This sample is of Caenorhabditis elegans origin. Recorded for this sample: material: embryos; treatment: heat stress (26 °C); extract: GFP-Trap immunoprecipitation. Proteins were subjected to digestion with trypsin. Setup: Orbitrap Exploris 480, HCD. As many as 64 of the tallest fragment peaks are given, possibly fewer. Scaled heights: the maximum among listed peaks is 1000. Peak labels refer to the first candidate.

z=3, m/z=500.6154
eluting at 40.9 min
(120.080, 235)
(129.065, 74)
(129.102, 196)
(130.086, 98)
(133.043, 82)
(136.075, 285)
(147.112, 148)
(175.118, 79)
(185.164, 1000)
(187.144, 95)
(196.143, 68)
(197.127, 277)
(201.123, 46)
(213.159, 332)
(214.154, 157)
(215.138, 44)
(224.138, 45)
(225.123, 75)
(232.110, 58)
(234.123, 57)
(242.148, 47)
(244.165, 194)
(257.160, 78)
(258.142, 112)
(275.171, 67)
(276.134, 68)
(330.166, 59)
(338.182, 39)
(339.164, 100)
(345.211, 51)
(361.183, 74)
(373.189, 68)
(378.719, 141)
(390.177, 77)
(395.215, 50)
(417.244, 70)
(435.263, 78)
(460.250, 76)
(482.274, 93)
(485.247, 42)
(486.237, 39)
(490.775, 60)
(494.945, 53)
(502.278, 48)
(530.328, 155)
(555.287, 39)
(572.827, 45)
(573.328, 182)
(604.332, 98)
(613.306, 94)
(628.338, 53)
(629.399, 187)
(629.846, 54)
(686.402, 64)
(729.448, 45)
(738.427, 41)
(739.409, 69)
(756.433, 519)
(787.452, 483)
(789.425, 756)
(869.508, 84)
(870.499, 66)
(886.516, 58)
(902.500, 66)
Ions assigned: [(147.112, "y1"), (275.171, "y2"), (756.433, "y6"), (378.719, "y6^2"), (869.508, "y7"), (435.263, "y7^2"), (572.827, "y9^2"), (629.846, "y10^2"), (242.148, "b2"), (129.102, "y1-18"), (130.086, "y1-17"), (257.160, "y2-18"), (258.142, "y2-17"), (738.427, "y6-18"), (739.409, "y6-17"), (490.775, "y8-17^2"), (224.138, "b2-18"), (225.123, "b2-17"), (338.182, "b3-18"), (339.164, "b3-17"), (485.247, "b4-18"), (486.237, "b4-17"), (613.306, "b5-18"), (604.332, "b10-18^2"), (214.154, "a2"), (494.945, "precursor-17^3"), (390.177, "int(NFQ)"), (482.274, "int(PLRD)"), (120.080, "imm. F")]
Plausible peptides:
1) QLNFQIPLRDQK, secure
Modifications: none
Elemental formula: C67H110N20O19
Monoisotopic mass: 1498.8256 Da
Precursor error: -0.8 ppm
Source protein: COP9 signalosome complex subunit 1 (csn-1, Q9GS00)
Residues: 154-165